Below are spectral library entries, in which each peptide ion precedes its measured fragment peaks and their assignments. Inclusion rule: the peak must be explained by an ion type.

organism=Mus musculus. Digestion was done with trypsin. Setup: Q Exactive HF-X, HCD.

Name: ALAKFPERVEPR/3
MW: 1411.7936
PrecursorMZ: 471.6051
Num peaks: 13
120.081 999 F immonium
157.134 527 a2
175.119 393 y1
185.128 283 b2
201.123 318 internal VE-CO
229.118 141 internal VE
272.172 504 y2
441.741 132 y7(2+)
515.278 328 y8(2+)
579.326 228 y9(2+)
614.843 628 y10(2+)
671.380 86 y11(2+)
865.447 34 y7-NH3
Match confidence: 99%

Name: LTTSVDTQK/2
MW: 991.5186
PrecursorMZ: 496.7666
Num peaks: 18
72.082 238 V immonium
74.061 143 T immonium
84.045 181 Q-NH3 immonium
84.081 206 K-NH3 immonium
86.097 999 L/I immonium
129.102 379 y1-H2O
147.113 179 y1
187.144 511 a2
215.139 283 b2
258.144 75 y2-NH3
275.172 71 y2
376.220 172 y3
491.246 142 y4
590.313 113 y5
677.349 182 y6
760.389 52 y7-H2O
778.395 428 y7
879.443 147 y8
Match confidence: 99%